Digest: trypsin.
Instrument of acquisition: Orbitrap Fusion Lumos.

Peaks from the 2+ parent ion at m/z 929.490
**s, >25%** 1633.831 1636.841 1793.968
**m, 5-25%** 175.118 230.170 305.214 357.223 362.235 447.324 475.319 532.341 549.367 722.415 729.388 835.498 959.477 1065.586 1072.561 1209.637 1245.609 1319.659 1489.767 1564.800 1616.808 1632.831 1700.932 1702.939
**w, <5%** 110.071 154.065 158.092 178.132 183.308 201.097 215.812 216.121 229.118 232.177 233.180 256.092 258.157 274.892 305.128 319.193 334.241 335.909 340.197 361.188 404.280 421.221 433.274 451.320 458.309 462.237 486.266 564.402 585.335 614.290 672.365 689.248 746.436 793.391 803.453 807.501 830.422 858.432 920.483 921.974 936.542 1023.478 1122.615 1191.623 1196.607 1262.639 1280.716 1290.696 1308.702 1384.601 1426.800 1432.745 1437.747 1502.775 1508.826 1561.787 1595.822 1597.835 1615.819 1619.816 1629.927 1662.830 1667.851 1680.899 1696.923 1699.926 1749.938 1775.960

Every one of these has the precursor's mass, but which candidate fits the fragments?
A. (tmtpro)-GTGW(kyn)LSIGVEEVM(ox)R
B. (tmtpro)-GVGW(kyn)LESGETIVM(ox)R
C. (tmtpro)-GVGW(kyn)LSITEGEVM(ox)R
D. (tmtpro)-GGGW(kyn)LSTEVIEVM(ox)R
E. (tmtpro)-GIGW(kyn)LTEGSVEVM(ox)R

E - (tmtpro)-GIGW(kyn)LTEGSVEVM(ox)R. How many b and y ions does each candidate match? 5 for A, 4 for B, 5 for C, 5 for D and 15 for E.

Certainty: 0.90
Marked peaks:
y1-NH3 158.092
y1 175.118
y2-CH4SO 258.157
y2-NH3 305.128
cleaved tag 305.214
a1 334.241
y3-CH4SO 357.223
internal IGW(kyn) 361.188
b1 362.235
y3 421.221
a2 447.324
internal GW(kyn)LT 462.237
b2 475.319
y4-CH4SO 486.266
b3 532.341
y5-CH4SO 585.335
y6-CH4SO 672.365
b4 722.415
y7-CH4SO 729.388
y7 793.391
a5 807.501
b5 835.498
y8-CH4SO 858.432
prec-H2O^2 920.483
b6 936.542
y9-CH4SO 959.477
y9 1023.478
b7 1065.586
y10-CH4SO 1072.561
b8 1122.615
b9-H2O 1191.623
b9 1209.637
y11-CH4SO 1262.639
a10 1280.716
b10-H2O 1290.696
b10 1308.702
y12-CH4SO 1319.659
y13-CH4SO 1432.745
b11 1437.747